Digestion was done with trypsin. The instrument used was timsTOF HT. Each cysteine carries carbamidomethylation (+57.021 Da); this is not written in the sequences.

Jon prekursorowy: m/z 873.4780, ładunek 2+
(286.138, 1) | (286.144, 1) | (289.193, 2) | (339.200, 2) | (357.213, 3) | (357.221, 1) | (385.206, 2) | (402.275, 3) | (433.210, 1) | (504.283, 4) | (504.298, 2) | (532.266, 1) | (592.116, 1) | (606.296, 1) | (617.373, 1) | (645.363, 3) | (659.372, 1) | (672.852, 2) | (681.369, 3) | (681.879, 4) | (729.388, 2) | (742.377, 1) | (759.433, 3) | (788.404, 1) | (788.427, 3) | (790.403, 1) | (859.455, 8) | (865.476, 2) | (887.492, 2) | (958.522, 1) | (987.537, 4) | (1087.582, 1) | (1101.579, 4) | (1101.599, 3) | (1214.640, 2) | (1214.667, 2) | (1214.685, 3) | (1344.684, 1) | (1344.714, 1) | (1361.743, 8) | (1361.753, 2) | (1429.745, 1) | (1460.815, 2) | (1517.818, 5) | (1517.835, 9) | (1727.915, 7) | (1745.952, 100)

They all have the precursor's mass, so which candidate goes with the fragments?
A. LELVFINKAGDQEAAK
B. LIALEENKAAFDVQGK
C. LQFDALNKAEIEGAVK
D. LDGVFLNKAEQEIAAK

D - LDGVFLNKAEQEIAAK.

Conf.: 0.99
Peak annotations:
| m/z | ion |
|---|---|
| 286.138 | b3 |
| 357.213 | a4 |
| 385.206 | b4 |
| 402.275 | y4 |
| 504.283 | a5 |
| 532.266 | b5 |
| 645.363 | b6 |
| 659.372 | y6 |
| 672.852 | b12^2 |
| 681.369 | y12^2 |
| 729.388 | b13^2 |
| 742.377 | b7-17 |
| 759.433 | y14^2 |
| 788.404 | y7 |
| 859.455 | y8 |
| 887.492 | b8 |
| 958.522 | b9 |
| 987.537 | y9 |
| 1087.582 | b10 |
| 1101.599 | y10 |
| 1214.667 | y11 |
| 1344.684 | b12 |
| 1344.714 | y12-17 |
| 1361.743 | y12 |
| 1460.815 | y13 |
| 1517.835 | y14 |
| 1745.952 | parent |